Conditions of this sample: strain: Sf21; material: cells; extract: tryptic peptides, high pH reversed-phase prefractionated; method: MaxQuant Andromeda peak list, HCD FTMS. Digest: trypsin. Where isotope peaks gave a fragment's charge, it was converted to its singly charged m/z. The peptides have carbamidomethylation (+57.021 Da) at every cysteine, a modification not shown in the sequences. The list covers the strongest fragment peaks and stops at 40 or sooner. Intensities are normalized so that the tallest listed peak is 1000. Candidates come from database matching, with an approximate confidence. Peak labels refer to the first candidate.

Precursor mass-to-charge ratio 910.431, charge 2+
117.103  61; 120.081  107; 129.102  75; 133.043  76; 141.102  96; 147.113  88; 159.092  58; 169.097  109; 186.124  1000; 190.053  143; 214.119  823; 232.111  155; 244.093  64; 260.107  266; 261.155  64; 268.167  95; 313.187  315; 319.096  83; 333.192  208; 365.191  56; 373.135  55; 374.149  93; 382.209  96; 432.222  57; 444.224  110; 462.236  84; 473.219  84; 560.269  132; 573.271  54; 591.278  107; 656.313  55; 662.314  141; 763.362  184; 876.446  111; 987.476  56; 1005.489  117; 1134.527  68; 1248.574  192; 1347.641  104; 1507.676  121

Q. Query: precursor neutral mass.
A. The calculation (m/z − 1.00728) × 2 returns 1818.847 Da.

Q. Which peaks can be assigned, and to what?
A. 147.113 = y1 | 333.192 = y2 | 462.236 = y3 | 591.278 = y4 | 662.314 = y5 | 763.362 = y6 | 876.446 = y7 | 1005.489 = y8 | 1134.527 = y9 | 1248.574 = y10 | 1347.641 = y11 | 1507.676 = y12 | 214.119 = b2 | 313.187 = b3 | 473.219 = b4 | 129.102 = y1-H2O | 444.224 = y3-H2O | 573.271 = y4-H2O | 987.476 = y8-H2O | 186.124 = a2 | 232.111 = internal VC-CO | 244.093 = internal NE | 260.107 = internal VC | 373.135 = internal NEE | 374.149 = internal CVN | 133.043 = Imm-C(cam) | 159.092 = Imm-W

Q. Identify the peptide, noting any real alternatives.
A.
1. NVVCVNEELTAEEWK | confident, 99%

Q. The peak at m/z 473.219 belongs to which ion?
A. It is b4 at m/z 473.219: the first 4 residues (NVVC), charge 1+.

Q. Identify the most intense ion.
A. m/z 186.124 is identified as a2, representing the first 2 residues (NV), charge 1+, minus CO.

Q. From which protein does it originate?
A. Kinesin-like protein (LOC118266680, A0A9R0EI14, Spodoptera frugiperda), residues 335 to 349; number of other genes with the same peptide: 2.

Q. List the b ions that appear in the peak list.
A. b2, b3 and b4.